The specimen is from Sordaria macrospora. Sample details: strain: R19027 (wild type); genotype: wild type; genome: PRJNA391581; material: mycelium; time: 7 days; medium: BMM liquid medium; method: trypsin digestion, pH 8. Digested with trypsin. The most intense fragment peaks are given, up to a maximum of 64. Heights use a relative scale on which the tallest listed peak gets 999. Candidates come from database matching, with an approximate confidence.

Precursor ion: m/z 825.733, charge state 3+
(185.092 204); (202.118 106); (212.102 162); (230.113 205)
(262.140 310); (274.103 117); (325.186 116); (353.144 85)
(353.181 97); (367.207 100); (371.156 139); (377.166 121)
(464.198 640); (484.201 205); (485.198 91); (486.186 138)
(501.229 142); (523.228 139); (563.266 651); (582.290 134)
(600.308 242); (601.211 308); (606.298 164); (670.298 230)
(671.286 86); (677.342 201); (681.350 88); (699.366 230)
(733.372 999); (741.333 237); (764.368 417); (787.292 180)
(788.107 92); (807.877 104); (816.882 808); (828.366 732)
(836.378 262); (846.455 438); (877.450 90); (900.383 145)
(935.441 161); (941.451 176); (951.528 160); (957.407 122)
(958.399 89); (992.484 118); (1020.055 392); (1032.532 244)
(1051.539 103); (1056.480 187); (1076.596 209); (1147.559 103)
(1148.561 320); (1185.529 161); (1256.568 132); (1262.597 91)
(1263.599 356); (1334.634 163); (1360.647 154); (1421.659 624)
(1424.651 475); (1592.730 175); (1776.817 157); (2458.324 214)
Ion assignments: y4 523.23, y5 670.30, y6 741.33, y7 828.37, y8 941.45, y9 1056.48, y10 1185.53, y11 1256.57, y13 1424.65, y15 1592.73, y17 1776.82, b6 501.23, b8 699.37, b12 1051.54, y5-CH4SO 606.30, y7-CH4SO 764.37, y8-CH4SO 877.45, y9-CH4SO 992.48, y12-CH4SO 1263.60, y13-CH4SO 1360.65, b7-H2O 582.29, b8-H2O 681.35, internal ASD 274.10, internal PSPA 353.18, internal PAAED 484.20
Candidates, best first:
1) GVASDAVVPSPAPAAEDISAFNM(ox)SR (confidence 99%)
PTMs: oxidation on M23
Molecular formula: C105H167N29O38S
Calculated monoisotopic mass: 2474.1748 Da
Cleavages seen: 12 of 24
Protein match: Ras-GAP domain-containing protein (SMACR_02368, A0A8S8ZSU8)
Residues: 2445-2469
Measured neutral mass: 2474.177 Da